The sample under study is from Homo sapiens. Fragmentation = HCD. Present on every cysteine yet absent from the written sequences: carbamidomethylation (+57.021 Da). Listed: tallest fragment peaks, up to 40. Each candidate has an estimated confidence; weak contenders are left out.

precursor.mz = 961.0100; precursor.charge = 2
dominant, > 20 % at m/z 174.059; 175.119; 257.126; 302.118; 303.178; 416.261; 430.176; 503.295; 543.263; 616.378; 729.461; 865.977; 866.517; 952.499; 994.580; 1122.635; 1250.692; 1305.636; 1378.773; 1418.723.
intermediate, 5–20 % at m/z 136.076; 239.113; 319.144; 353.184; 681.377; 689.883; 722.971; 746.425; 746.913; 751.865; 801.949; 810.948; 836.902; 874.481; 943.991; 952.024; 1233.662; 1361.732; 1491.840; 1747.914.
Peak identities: y1 175.119; y2 303.178; y3 416.261; y4 503.295; y5 616.378; y6 729.461; y7 866.517; y8 994.580; y9 1122.635; y10 1250.692; y11++ 689.883; y12 1491.840; y12++ 746.425; y14++ 874.481; b1 174.059; b2 302.118; b3 430.176; b4 543.263; b10 1305.636; b11 1418.723; y10-NH3 1233.662; y11-NH3 1361.732; y14-NH3++ 865.977; p-NH3++ 952.499; int QQ 257.126
Likeliest peptide: (+42.01)-MQQLQQQQHLLSLQR
P(correct): 99%
Other possibilities: none
Intensity explained: 82%
Backbone bonds with an ion: 14 of 14
Protein match: Forkhead box protein P2 (FOXP2, O15409)
Position in protein: 224-238
Taxon: Homo sapiens
Order not fixed by the main ion series: none